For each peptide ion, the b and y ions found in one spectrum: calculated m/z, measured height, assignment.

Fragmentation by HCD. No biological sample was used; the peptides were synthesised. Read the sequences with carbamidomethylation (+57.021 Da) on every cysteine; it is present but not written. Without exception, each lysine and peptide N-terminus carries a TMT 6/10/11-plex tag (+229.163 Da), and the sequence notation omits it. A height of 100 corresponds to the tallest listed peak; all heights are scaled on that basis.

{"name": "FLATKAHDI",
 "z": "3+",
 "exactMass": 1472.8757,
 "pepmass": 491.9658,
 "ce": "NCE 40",
 "peak_list": {"510.34": [100, "b_5++"], "545.85": [68, "b_6++"], "490.32": [20, "b_2"], "377.24": [18, "b_1"], "561.36": [12, "b_3"], "384.19": [6, "y_3"], "247.13": [4, "y_2"], "662.41": [4, "b_4"], "132.10": [3, "y_1"], "614.38": [2, "b_7++"], "671.90": [1, "b_8++"]}}

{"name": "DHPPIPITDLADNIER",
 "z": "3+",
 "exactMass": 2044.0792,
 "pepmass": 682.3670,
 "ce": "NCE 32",
 "peak_list": {"482.26": [100, "b_2"], "395.23": [64, "b_5++"], "1256.65": [45, "y_11"], "1046.51": [40, "y_9"], "789.45": [37, "b_5"], "290.16": [25, "b_3++"], "717.35": [20, "y_6"], "531.29": [18, "y_4"], "830.44": [18, "y_7"], "945.46": [15, "y_8"], "608.33": [14, "b_9++"], "628.83": [14, "y_11++"], "782.42": [12, "y_14++"], "345.20": [11, "b_1"], "338.68": [9, "b_4++"], "500.29": [9, "b_7++"], "646.32": [9, "y_5"], "175.12": [8, "y_1"], "443.75": [8, "b_6++"], "1159.60": [8, "y_10"], "579.31": [7, "b_3"], "241.63": [4, "b_2++"], "676.36": [4, "b_4"], "664.87": [3, "b_10++"], "304.16": [2, "y_2"], "417.25": [2, "y_3"], "580.30": [2, "y_10++"], "1369.73": [2, "y_12"], "550.82": [1, "b_8++"], "757.91": [1, "b_12++"], "1466.78": [1, "y_13"]}}

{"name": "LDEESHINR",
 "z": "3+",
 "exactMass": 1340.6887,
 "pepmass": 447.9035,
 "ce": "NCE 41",
 "peak_list": {"458.28": [100, "b_2"], "402.25": [75, "y_3"], "587.32": [50, "b_3"], "175.12": [44, "y_1"], "289.16": [34, "y_2"], "716.37": [32, "b_4"], "270.16": [23, "y_4++"], "343.25": [21, "b_1"], "539.30": [21, "y_4"], "626.34": [17, "y_5"], "803.40": [14, "b_5"], "313.67": [4, "y_5++"], "755.38": [4, "y_6"], "999.45": [4, "y_8"], "884.42": [3, "y_7"], "470.73": [1, "b_6++"]}}

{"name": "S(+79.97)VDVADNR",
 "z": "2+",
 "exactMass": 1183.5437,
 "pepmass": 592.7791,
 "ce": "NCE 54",
 "peak_list": {"289.16": [100, "y_2"], "175.12": [55, "y_1"], "574.29": [13, "y_5"], "611.26": [6, "b_3"], "397.17": [5, "b_1"], "475.23": [3, "y_4"], "404.19": [2, "y_3"], "710.33": [1, "b_4"]}}

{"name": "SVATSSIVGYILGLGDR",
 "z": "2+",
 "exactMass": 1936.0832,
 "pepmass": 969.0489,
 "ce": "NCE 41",
 "peak_list": {"317.20": [100, "b_1"], "175.12": [87, "y_1"], "416.27": [60, "b_2"], "762.42": [57, "b_6"], "487.31": [51, "b_3"], "875.50": [32, "b_7"], "1031.59": [32, "b_9"], "588.36": [30, "b_4"], "963.53": [23, "y_9"], "675.39": [22, "b_5"], "1521.83": [22, "y_15"], "517.27": [21, "y_5"], "1062.59": [21, "y_10"], "974.57": [18, "b_8"], "1349.74": [18, "y_13"], "1450.79": [17, "y_14"], "630.36": [16, "y_6"], "1194.66": [14, "b_10"], "1262.71": [13, "y_12"], "347.17": [12, "y_3"], "743.44": [11, "y_7"], "1175.68": [10, "y_11"], "906.50": [9, "y_8"], "1620.90": [9, "y_16"], "460.25": [8, "y_4"], "290.15": [4, "y_2"], "1307.74": [4, "b_11"], "1762.98": [3, "b_16"]}}

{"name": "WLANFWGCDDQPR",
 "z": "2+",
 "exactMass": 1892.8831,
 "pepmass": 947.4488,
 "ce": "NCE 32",
 "peak_list": {"400.23": [100, "y_3"], "416.25": [64, "b_1"], "515.26": [48, "y_4"], "529.33": [46, "b_2"], "1365.56": [35, "y_11"], "714.41": [34, "b_4"], "861.48": [34, "b_5"], "1478.65": [34, "y_12"], "600.37": [33, "b_3"], "1494.67": [31, "b_10"], "1033.42": [23, "y_8"], "847.34": [22, "y_7"], "1294.53": [22, "y_10"], "272.17": [21, "y_2"], "1047.56": [18, "b_6"], "1379.64": [17, "b_9"], "1180.48": [15, "y_9"], "175.12": [14, "y_1"], "1104.58": [7, "b_7"], "1622.73": [7, "b_11"], "630.28": [4, "y_5"], "790.31": [3, "y_6"], "1264.61": [3, "b_8"]}}

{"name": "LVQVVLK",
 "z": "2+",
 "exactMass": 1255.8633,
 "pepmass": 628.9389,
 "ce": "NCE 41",
 "peak_list": {"343.25": [100, "b_1"], "570.38": [73, "b_3"], "376.28": [55, "y_1"], "489.36": [45, "y_2"], "669.45": [45, "b_4"], "442.32": [43, "b_2"], "588.43": [38, "y_3"], "768.52": [33, "b_5"], "687.50": [23, "y_4"], "815.56": [22, "y_5"], "914.62": [21, "y_6"], "881.60": [9, "b_6"], "344.25": [8, "y_4++"]}}